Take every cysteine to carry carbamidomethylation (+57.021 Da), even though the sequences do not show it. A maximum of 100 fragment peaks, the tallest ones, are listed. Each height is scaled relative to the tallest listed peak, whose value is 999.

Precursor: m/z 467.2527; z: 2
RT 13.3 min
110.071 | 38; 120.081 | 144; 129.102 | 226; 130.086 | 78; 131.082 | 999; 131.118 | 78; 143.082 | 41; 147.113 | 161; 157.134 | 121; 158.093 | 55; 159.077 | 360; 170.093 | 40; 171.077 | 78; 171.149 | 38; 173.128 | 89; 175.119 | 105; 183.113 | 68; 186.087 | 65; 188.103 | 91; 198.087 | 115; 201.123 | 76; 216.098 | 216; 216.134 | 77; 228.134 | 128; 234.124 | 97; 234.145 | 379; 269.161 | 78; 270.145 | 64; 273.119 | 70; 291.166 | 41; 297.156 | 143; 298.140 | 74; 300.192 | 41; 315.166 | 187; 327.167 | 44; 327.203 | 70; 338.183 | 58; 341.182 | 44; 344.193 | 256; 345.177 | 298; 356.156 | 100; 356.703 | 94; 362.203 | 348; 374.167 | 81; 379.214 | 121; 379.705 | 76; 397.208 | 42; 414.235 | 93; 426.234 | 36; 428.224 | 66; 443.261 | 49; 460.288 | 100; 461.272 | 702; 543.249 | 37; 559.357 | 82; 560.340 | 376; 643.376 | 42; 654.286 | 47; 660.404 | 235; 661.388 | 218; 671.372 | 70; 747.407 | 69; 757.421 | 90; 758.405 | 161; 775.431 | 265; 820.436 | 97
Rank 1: SANTVVQSK, probability 0.99
Formula: C38H68N12O15
Monoisotopic mass: 932.4927 Da
Intensity explained: 76%
Bond coverage: 7 of 8
From protein: Armadillo repeat-containing protein 3 (ARMC3, Q5W041)
Organism: Homo sapiens
Residues the ladder does not order: S1-A2
Peak identities: 129.10: y1-18, 130.09: y1-17, 131.08: a2, 147.11: y1, 158.09: internal AN-28, 159.08: b2, 173.13: internal TV-28, 183.11: internal TV-18, 186.09: internal AN, 188.10: internal NT-28, 198.09: internal NT-18, 201.12: internal TV, 216.10: internal NT, 216.13: y2-18, 228.13: internal VQ, 234.15: y2, 273.12: b3, 297.16: internal NTV-18, 300.19: internal TVV, 315.17: internal NTV, 327.20: internal VVQ, 344.19: y3-18, 345.18: y3-17, 356.16: b4-18, 362.20: y3, 374.17: b4, 379.21: y7-18^2+, 379.71: y7-17^2+, 414.24: internal NTVV, 443.26: y4-18, 461.27: y4, 560.34: y5, 643.38: y6-18, 661.39: y6, 757.42: y7-18, 758.41: y7-17, 775.43: y7

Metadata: Sample origin: Homo sapiens. Conditions of this sample: clinical group: histologically normal; time: adult; material: testis; extract: basic reversed-phase peptide fractionation; method: basic reversed-phase fractionation, LTQ Orbitrap Elite; fraction: 12. Proteins were cut into peptides with trypsin. Which fragmentation method? HCD.